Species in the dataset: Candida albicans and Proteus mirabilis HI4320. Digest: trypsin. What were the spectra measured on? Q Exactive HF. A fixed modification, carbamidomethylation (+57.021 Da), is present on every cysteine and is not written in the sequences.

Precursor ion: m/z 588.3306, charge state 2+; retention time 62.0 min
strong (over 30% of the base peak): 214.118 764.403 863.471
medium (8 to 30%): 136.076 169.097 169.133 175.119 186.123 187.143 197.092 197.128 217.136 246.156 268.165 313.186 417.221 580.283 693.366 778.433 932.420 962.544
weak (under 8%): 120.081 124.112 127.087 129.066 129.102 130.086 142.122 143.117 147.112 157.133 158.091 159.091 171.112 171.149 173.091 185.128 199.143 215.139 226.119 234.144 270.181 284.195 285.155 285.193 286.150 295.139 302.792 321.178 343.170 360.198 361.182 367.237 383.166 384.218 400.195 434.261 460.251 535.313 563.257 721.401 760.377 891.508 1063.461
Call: VNVVALYGGQR
Match confidence: high, 99%
Theoretical neutral mass: 1174.6459 Da; Precursor error: +0.7 ppm; Intensity explained: 62%; Bond coverage: 8 of 10; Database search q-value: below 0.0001; Protein: ATP-dependent RNA helicase DeaD (deaD, B4F2C5); Neutral mass: 1174.647 Da; Order not shown by the fragments: V1-N2, G9-Q10
What each peak is: 136.08 (imm. Y) | 143.12 (int(VA-CO)) | 157.13 (int(AL-CO)) | 158.09 (y1-NH3) | 171.11 (int(VA)) | 171.15 (int(VV-CO)) | 175.12 (y1) | 185.13 (int(AL)) | 186.12 (a2) | 197.09 (b2-NH3) | 199.14 (int(VV)) | 214.12 (b2) | 270.18 (int(VVA)) | 284.20 (int(VAL)) | 285.19 (a3) | 286.15 (y2-NH3) | 313.19 (b3) | 343.17 (y3-NH3) | 360.20 (y3) | 400.20 (y4-NH3) | 417.22 (y4) | 563.26 (y5-NH3) | 580.28 (y5) | 693.37 (y6) | 764.40 (y7) | 863.47 (y8) | 962.54 (y9)
Probable co-eluting peptide: ITALGSVTISSK/2 at m/z 588.84, with 147.11 (y1) | 215.14 (b2) | 234.14 (y2) | 321.18 (y3) | 434.26 (y4) | 778.43 (y8) | 891.51 (y9)